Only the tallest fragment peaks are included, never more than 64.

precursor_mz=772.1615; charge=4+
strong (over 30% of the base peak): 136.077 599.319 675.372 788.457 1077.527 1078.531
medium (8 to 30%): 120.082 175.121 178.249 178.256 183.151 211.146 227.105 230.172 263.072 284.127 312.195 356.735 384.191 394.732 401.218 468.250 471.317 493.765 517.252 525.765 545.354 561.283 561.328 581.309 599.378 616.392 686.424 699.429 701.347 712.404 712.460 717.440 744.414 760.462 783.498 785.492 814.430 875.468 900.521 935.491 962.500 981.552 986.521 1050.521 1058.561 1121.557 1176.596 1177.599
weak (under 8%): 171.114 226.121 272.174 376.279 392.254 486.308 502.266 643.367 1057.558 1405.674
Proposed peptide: [+229.1629]-TTIATYTPEGPQFSYEAVDVSLITPR
Chance of being right: 0.90
Mods: a TMT 6/10/11-plex tag on the N-terminus
Calculated monoisotopic mass: 3084.5858 Da
Precursor mass error: +10.1 ppm
Share of listed intensity explained: 22%
Bonds covered: 10 of 25
Protein's organism: Desulfitobacterium hafniense
Observed mass: 3084.617 Da
Residues the ladder does not order: T1-I3, Y6-T7, P8-V18, S21-L22, I23-T24
Labelled peaks:
ion	m/z
y1	175.121
y2	272.174
y4	486.308
y6	686.424
y7	785.492
y8	900.521
b3	545.354
b4	616.392
b5	717.440
b7	981.552
b5-H2O	699.429
int(PEG)	284.127
int(ITP)	312.195
F immonium	120.082
Y immonium	136.077
intact tag	230.172

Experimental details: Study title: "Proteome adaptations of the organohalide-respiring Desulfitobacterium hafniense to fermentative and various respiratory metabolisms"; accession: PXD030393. This sample is of Desulfitobacterium hafniense DCB-2 origin. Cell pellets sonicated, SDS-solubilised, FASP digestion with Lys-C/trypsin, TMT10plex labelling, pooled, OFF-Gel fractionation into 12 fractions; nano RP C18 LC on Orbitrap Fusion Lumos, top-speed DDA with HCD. Sample conditions: strain: DCB-2; material: cells; extract: OFF-Gel peptide fraction; fraction: 01. The digestion used trypsin. Instrument used: Orbitrap Fusion Lumos. Fragmentation used: HCD.